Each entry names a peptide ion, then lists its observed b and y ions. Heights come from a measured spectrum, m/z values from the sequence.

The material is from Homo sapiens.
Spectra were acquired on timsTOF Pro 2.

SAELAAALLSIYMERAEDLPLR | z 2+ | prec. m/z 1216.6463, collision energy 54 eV
288.119,26 <b3>
401.203,25 <b4>
472.240,41 <b5>
498.340,100 <y4>
543.277,66 <b6>
614.314,11 <b7>
1463.745,49 <b14>

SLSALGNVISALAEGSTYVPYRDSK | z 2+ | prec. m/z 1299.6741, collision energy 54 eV
643.341,93 <b7>
742.409,82 <b8>
765.389,39 <y6>
855.493,100 <b9>
1027.521,39 <y8>
1272.622,39 <y11>

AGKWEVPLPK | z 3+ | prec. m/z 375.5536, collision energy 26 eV
244.166,14 <y2>
357.250,30 <y3>
443.240,15 <b4>
454.302,32 <y4>
572.283,100 <b5>
682.413,37 <y6>

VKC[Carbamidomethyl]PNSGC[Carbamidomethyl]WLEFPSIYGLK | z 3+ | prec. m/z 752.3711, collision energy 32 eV
388.201,38 <b3>
389.229,62 <y7++>
462.763,78 <y8++>
545.234,40 <b9++>
599.297,32 <b5>
601.776,61 <b10++>
666.297,37 <b11++>
680.398,61 <y6>
777.451,100 <y7>
785.392,30 <y13++>
831.874,43 <b14++>
903.381,12 <b8>
924.519,12 <y8>
1053.562,54 <y9>
1089.460,12 <b9>
1166.646,30 <y10>
1478.656,12 <b12>

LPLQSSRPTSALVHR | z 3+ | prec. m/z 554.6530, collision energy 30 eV
392.227,34 <y7++>
524.330,96 <y4>
562.320,52 <y10++>
595.367,33 <y5>
605.836,83 <y11++>
669.865,100 <y12++>
726.408,87 <y13++>
774.934,48 <y14++>
1123.633,43 <y10>
1138.621,24 <b11>
1350.774,14 <b13>